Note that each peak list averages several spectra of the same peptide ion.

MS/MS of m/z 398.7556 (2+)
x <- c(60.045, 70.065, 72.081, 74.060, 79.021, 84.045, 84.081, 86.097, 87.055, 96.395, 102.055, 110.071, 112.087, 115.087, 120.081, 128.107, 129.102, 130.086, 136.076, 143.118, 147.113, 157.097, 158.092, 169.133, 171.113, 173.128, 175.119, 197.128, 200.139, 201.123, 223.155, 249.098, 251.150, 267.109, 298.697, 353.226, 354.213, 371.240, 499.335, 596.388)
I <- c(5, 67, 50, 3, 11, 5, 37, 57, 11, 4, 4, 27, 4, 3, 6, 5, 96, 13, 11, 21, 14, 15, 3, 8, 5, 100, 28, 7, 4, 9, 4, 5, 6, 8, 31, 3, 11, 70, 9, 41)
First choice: SLPKPVR (98%)
Modifications: none
Calculated monoisotopic mass: 795.4967 Da
Share of listed intensity explained: 66%
Bonds covered: 4 of 6
Source protein: ATP-dependent RNA helicase HrpA (hrpA, P43329)
Location: 909-915
Order not shown by the fragments: S1-L2, P5-V6
Assignments: 60.045 = a1, 70.065 = imm P, 72.081 = imm V, 84.081 = imm K-NH3, 86.097 = imm L/I, 112.087 = imm R-NH3, 158.092 = y1-NH3, 169.133 = int PV-CO, 173.128 = a2, 175.119 = y1, 197.128 = int PV, 201.123 = b2, 298.697 = y5 2+, 353.226 = y3-H2O, 354.213 = y3-NH3, 371.240 = y3, 499.335 = y4, 596.388 = y5

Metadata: Sample origin: Escherichia coli. Acquired with HCD fragmentation.